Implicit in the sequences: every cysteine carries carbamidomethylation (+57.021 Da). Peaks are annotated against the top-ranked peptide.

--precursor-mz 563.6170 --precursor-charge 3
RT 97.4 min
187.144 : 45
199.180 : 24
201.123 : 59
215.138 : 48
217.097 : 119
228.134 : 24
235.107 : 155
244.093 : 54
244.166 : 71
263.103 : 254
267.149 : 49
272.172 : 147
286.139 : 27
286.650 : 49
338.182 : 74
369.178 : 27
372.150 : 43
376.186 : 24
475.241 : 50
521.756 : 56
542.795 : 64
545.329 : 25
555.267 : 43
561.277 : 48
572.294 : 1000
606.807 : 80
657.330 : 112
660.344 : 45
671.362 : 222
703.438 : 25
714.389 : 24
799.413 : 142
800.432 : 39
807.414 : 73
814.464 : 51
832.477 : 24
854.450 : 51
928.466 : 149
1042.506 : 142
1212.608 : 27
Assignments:
mz,ion
338.18,y2 +YR
475.24,y3 +H
572.29,y4 +P
286.65,y4^2
671.36,y5 +V
799.41,y6 +Q
928.47,y7 +E
1042.51,y8 +N
521.76,y8^2
1212.61,y10 +GL
606.81,y10^2
657.33,y11^2 +T
263.10,b2 +FN[+0.9840]
376.19,b3 +L
555.27,y4-NH3
235.11,a2
187.14,int LT-CO
215.14,int LT
228.13,int LN
244.09,int NE
372.15,int NEQ
Sequence: FN[+0.9840]LTGLNEQVPHYR
Estimated confidence: 0.99
PTMs: deamidation on N2; Explained intensity: 74%; Organism: Homo sapiens; Stretches of unproven order: F1-N2, G5-L6, Y13-R14

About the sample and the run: Origin (species): Homo sapiens. The sample: run type: fraction series; material: cell lysate tryptic digest; method: 2D SCX-RP UHPLC-MS/MS, long gradients; fraction: SCX 50 mM salt step. Proteins were digested with trypsin. How were the ions fragmented? By HCD.